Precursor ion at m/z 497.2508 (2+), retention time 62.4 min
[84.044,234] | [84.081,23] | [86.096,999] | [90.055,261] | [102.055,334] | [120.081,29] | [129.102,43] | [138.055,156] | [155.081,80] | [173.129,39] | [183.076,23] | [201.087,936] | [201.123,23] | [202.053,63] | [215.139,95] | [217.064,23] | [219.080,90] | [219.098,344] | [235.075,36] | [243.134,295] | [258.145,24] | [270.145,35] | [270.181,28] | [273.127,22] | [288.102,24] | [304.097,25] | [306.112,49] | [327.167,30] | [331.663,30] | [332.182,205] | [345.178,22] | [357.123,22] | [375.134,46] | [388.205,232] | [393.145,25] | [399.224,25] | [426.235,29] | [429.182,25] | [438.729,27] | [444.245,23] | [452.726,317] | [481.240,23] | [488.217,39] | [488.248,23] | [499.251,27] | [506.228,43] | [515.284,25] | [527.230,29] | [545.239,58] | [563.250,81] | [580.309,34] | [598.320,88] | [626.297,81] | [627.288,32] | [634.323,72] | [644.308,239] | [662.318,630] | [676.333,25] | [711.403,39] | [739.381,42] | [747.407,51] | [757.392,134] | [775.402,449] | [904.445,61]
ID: AM[Oxidation]SSLGVIEA
Match probability: 0.99
Not ruled out: nothing close
Mass error: +2.2 ppm; Intensity explained: 81%; Bonds covered: 8 of 9; Protein: Receptor-type tyrosine-protein phosphatase S (PTPRS, Q13332); Taxon: Homo sapiens; Residues whose order the peaks leave open: A1-M2
Explained peaks:
[84.044,234] (imm(E-H2O)) | [84.081,23] (none) | [86.096,999] (imm(L/I)) | [90.055,261] (y_1) | [102.055,334] (imm(E)) | [120.081,29] (none) | [129.102,43] (none) | [138.055,156] (none) | [155.081,80] (b_2-CH4SO) | [173.129,39] (int(SL-CO)) | [183.076,23] (none) | [201.087,936] (y_2-H2O) | [201.123,23] (int(SL)) | [202.053,63] (none) | [215.139,95] (int(IE-CO)) | [217.064,23] (int(M[Oxidation]S-H2O)) | [219.080,90] (b_2) | [219.098,344] (y_2) | [235.075,36] (int(M[Oxidation]S)) | [243.134,295] (int(IE)) | [258.145,24] (int(SLG)) | [270.145,35] (none) | [270.181,28] (int(LGV)) | [273.127,22] (none) | [288.102,24] (b_3-H2O) | [304.097,25] (none) | [306.112,49] (b_3) | [327.167,30] (none) | [331.663,30] (none) | [332.182,205] (y_3) | [345.178,22] (int(SSLG)) | [357.123,22] (none) | [375.134,46] (b_4-H2O) | [388.205,232] (none) | [393.145,25] (b_4) | [399.224,25] (int(GVIE)) | [426.235,29] (none) | [429.182,25] (none) | [438.729,27] (none) | [444.245,23] (none) | [452.726,317] (none) | [481.240,23] (none) | [488.217,39] (b_5-H2O) | [488.248,23] (precursor-H2O^2) | [499.251,27] (b_6-CH4SO) | [506.228,43] (b_5) | [515.284,25] (none) | [527.230,29] (none) | [545.239,58] (b_6-H2O) | [563.250,81] (b_6) | [580.309,34] (none) | [598.320,88] (b_7-CH4SO) | [626.297,81] (none) | [627.288,32] (none) | [634.323,72] (a_7) | [644.308,239] (b_7-H2O) | [662.318,630] (b_7) | [676.333,25] (none) | [711.403,39] (b_8-CH4SO) | [739.381,42] (none) | [747.407,51] (a_8) | [757.392,134] (b_8-H2O) | [775.402,449] (b_8) | [904.445,61] (b_9)

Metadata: The sample was sourced from Homo sapiens. Experimental condition: run type: fraction series; strain: SK-N-MC expressing HLA-A*02:01; material: cells; health: Ewing sarcoma; treatment: interferon gamma; dose: 100 IU/mL; time: 24 h; extract: HLA class I peptides (bb7.2 immunoprecipitation); fraction: 9. Enzyme field: none; sample not digested. The spectra come from Orbitrap Fusion, and fragmentation was by HCD.